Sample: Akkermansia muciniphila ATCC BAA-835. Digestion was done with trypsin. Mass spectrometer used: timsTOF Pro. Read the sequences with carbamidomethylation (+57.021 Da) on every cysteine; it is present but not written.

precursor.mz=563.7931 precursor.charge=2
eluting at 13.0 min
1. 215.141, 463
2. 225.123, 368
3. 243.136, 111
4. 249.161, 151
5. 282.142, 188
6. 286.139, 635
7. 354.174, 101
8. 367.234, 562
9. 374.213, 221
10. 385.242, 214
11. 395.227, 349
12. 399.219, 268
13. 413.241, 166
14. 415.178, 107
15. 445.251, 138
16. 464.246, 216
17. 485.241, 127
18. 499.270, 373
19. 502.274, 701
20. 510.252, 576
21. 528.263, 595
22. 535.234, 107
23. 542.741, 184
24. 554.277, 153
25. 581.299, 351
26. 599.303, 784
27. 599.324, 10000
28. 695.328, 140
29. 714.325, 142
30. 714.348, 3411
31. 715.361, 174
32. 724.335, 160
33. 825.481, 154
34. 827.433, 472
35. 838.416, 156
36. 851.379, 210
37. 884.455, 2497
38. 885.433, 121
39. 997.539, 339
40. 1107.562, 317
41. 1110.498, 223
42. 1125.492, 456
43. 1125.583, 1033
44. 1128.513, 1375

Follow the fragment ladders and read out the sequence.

With a charge of 2+, the precursor at m/z 563.7931 amounts to 1125.572 Da as a neutral molecule.

y series, C-terminal residue first, counted from water plus a proton (19.018):
y 374.213: +355.195 = a gap that this step does not resolve
y 445.251: +71.038 = A
y 502.274: +57.023 = G
y 599.324: +97.050 = P
y 714.348: +115.024 = D
y 827.433: +113.085 = L/I
y 884.455: +57.022 = G
y 997.539: +113.084 = L/I
End of the y ladder to MH+: 129.04 = E

b ions read from the N-terminal end; the starting point is a proton (1.007):
b2 243.136: +242.129 = perhaps E + L/I, or K + N (order unknown)
b4 413.241: +170.105 = perhaps A + V, or G + L/I (order unknown)
b5 528.263: +115.022 = D

Putting the steps together: ELGLDPGA<355.195>. This is not a full sequence. Leu and Ile weigh the same, so both are written L.

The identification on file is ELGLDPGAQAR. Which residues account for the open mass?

355.195 = QAR (calculated 355.197)
Peptide mass: 1125.578 Da (calculated).

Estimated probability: 99%
Marked peaks: 215.141 a2 | 225.123 b2-H2O | 243.136 b2 | 282.142 b3-H2O | 286.139 int(GLD) | 354.174 int(PGAQ) | 374.213 y3 | 385.242 a4 | 395.227 b4-H2O | 399.219 int(LGLD) | 413.241 b4 | 445.251 y4 | 485.241 y5-NH3 | 499.270 y10++ | 502.274 y5 | 510.252 b5-H2O | 528.263 b5 | 599.324 y6 | 714.348 y7 | 827.433 y8 | 884.455 y9 | 997.539 y10